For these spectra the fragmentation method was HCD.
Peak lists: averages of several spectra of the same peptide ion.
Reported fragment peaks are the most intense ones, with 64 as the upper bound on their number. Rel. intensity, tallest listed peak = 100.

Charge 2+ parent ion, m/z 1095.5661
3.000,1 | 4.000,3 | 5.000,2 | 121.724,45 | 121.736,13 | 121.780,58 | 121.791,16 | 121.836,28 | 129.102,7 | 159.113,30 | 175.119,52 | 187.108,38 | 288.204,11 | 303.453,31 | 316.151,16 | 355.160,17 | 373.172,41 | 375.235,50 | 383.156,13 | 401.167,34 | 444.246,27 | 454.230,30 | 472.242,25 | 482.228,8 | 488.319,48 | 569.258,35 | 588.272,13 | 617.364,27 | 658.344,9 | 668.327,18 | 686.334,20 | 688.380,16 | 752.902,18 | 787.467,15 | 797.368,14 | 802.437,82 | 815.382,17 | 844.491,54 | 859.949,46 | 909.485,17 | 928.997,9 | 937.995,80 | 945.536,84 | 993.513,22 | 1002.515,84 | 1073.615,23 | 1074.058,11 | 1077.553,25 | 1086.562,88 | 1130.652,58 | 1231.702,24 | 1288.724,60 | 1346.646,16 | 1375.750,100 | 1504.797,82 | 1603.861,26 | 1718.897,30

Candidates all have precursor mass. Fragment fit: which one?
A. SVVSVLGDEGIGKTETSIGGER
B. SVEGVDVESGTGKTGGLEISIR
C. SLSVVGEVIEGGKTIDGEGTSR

B: SVEGVDVESGTGKTGGLEISIR. Matched ions (b and y): 7 for A, 29 for B and 1 for C.

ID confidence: secure, 99%
Assigned peaks:
  175.119 y1 +R
  288.204 y2 +I
  375.235 y3 +S
  488.319 y4 +I
  617.364 y5 +E
  787.467 y7 +GL
  844.491 y8 +G
  945.536 y9 +T
  1130.652 y11 +GK
  1231.702 y12 +T
  1288.724 y13 +G
  1375.750 y14 +S
  688.380 y14^2
  1504.797 y15 +E
  752.902 y15^2
  1603.861 y16 +V
  802.437 y16^2
  1718.897 y17 +D
  859.949 y17^2
  909.485 y18^2 +V
  937.995 y19^2 +G
  1002.515 y20^2 +E
  187.108 b2 +SV
  316.151 b3 +E
  373.172 b4 +G
  472.242 b5 +V
  686.334 b7 +DV
  815.382 b8 +E
  1346.646 b14
  928.997 y19-H2O^2
  993.513 y20-H2O^2
  355.160 b4-H2O
  454.230 b5-H2O
  569.258 b6-H2O
  668.327 b7-H2O
  797.368 b8-H2O
  159.113 a2
  444.246 a5
  658.344 a7
  1086.562 prec-H2O^2
  401.167 int. EGVD